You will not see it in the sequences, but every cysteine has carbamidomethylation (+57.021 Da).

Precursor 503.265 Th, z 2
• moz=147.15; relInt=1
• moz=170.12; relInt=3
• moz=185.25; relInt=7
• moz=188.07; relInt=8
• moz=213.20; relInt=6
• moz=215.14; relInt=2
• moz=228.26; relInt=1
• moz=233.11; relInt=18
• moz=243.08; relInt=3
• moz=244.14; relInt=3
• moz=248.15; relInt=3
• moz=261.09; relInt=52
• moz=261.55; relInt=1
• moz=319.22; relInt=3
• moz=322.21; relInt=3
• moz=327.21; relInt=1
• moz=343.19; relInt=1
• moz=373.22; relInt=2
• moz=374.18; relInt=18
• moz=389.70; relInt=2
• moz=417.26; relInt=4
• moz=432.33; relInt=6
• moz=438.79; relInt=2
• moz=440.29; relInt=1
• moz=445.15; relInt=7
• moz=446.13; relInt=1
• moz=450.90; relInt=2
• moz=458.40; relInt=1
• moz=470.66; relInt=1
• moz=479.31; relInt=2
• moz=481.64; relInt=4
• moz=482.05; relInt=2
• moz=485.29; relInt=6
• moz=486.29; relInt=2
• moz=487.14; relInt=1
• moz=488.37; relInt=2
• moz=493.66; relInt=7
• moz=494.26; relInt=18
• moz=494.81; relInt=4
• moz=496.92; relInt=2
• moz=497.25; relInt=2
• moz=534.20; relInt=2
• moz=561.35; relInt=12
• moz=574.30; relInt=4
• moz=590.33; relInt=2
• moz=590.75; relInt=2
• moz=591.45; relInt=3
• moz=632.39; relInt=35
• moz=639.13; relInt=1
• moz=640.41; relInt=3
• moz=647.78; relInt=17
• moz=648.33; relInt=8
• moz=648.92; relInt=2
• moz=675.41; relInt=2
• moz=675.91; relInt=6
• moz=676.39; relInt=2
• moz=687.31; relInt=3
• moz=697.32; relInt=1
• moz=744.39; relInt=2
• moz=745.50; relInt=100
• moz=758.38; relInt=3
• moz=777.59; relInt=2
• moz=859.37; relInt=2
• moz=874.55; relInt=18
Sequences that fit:
1) MELAELATK - 99%
Elemental formula: C43H76N10O15S
Theoretical neutral mass: 1004.5212 Da
Observed mass: 1004.515 Da
Order taken from the database: none
Peak identities:
a2 233.11
b2-18 243.08
y2 248.15
b2 261.09
y3 319.22
y7^2 373.22
b3 374.18
a4 417.26
y4 432.33
b4 445.15
b4 M+1 446.13
precursor-18^2 494.26
y5 561.35
b5 574.30
y6 632.39
b6 687.31
y7 745.50
b7 758.38
b8 859.37
y8 874.55

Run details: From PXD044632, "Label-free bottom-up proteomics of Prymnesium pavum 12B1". Sample: Prymnesium parvum. Recorded for this sample: strain: 12B1; material: lyophilized cell pellet; extract: tryptic peptides (urea/SDS lysate). The enzyme used for digestion was trypsin. These are CID spectra acquired on Orbitrap Fusion. Fragments were measured at unit resolution, so match them within 0.5 m/z.